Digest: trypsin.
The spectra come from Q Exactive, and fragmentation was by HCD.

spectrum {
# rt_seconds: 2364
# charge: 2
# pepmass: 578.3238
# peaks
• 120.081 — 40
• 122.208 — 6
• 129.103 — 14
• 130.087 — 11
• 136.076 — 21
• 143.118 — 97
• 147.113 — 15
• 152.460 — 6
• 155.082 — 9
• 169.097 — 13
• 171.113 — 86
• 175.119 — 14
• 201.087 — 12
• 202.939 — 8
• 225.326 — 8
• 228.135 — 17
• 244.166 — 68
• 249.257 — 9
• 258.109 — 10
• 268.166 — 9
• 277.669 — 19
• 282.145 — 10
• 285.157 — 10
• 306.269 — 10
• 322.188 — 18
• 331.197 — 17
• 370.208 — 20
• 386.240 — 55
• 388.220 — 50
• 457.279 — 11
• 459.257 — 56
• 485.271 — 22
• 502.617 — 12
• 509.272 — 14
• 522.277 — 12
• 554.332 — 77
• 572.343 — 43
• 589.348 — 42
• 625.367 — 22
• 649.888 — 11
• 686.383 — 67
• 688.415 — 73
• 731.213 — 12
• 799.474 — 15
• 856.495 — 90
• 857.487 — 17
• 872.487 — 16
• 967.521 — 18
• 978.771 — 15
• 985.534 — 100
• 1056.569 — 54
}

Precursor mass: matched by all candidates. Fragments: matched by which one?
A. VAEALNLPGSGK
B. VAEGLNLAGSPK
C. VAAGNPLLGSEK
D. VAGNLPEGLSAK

Pick B, VAEGLNLAGSPK.

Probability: 99%
Assigned peaks: y1-H2O at 129.10; y1-NH3 at 130.09; a2 at 143.12; y1 at 147.11; b2 at 171.11; int AE at 201.09; int LN at 228.14; y2 at 244.17; int AEG at 258.11; y6-H2O++ at 277.67; b3-H2O at 282.15; int GLN at 285.16; y3 at 331.20; y4-H2O at 370.21; y4 at 388.22; y5 at 459.26; y6-H2O at 554.33; y6 at 572.34; y7 at 686.38; y8 at 799.47; y9 at 856.50; y10-H2O at 967.52; y10 at 985.53; y11 at 1056.57